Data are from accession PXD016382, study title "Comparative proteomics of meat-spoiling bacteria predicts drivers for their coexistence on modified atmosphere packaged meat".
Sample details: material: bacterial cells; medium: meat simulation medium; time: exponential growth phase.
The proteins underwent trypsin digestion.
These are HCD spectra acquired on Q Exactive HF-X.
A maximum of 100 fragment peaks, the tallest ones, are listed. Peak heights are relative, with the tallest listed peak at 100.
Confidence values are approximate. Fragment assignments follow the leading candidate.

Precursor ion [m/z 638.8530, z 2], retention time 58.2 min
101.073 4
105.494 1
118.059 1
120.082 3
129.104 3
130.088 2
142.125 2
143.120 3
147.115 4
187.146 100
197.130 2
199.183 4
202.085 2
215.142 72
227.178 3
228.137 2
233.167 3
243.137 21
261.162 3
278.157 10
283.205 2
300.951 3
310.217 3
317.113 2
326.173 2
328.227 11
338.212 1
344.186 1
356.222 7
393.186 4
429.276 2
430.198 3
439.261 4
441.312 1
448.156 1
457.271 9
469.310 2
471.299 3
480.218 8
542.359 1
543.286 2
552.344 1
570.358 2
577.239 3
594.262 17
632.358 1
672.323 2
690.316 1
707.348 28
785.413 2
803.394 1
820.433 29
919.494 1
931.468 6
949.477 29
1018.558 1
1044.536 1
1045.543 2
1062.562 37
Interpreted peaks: 147.115 (y1), 278.157 (y2), 393.186 (y3), 480.218 (y4), 594.262 (y5), 707.348 (y6), 820.433 (y7), 949.477 (y8), 1062.562 (y9), 215.142 (b2), 328.227 (b3), 457.271 (b4), 570.358 (b5), 129.104 (y1-H2O), 130.088 (y1-NH3), 577.239 (y5-NH3), 690.316 (y6-NH3), 931.468 (y8-H2O), 1045.543 (y9-NH3), 197.130 (b2-H2O), 310.217 (b3-H2O), 439.261 (b4-H2O), 552.344 (b5-H2O), 187.146 (a2), 429.276 (a4), 542.359 (a5), 199.183 (int(LL-CO)), 202.085 (int(NS)), 227.178 (int(LL)), 228.137 (int(LN)), 243.137 (int(LE)), 317.113 (int(NSD)), 338.212 (int(LLE-H2O)), 356.222 (int(LLE)), 430.198 (int(LNSD)), 448.156 (int(NSDM)), 469.310 (int(LLEI))
Top candidate: TLLEILNSDMK [99%]
PTMs: none
Chemical formula: C55H97N13O19S
Monoisotopic mass: 1275.6744 Da
Precursor mass error: +13.3 ppm
Matched intensity: 91%
Backbone bonds with an ion: 9 of 10
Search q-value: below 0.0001
Protein: GatB/YqeY domain-containing protein (C122C_0576, A0A9Q3SWI0)
Position in protein: 2-12